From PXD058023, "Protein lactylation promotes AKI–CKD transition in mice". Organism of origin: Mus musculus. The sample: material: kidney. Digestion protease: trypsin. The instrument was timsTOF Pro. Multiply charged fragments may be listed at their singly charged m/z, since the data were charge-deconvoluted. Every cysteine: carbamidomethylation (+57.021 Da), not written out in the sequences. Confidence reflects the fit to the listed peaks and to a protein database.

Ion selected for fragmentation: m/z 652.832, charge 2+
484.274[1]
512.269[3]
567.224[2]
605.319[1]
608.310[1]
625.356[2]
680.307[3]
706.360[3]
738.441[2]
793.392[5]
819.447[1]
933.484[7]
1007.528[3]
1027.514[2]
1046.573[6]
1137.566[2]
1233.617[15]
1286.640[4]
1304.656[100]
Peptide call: APEK[+86.0368]LICEMK - 0.90
Matched intensity: 86%
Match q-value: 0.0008
Protein's organism: Mus musculus
Neutral mass: 1303.649 Da
Residues the ladder does not order: P2-E3, C7-E8, M9-K10
Annotation: 567.224 is y4, 680.307 is y5, 793.392 is y6, 1007.528 is y7, 1233.617 is y9, 512.269 is b4, 625.356 is b5, 738.441 is b6, 1027.514 is b8, 608.310 is y9-18^2, 484.274 is a4, 1304.656 is prec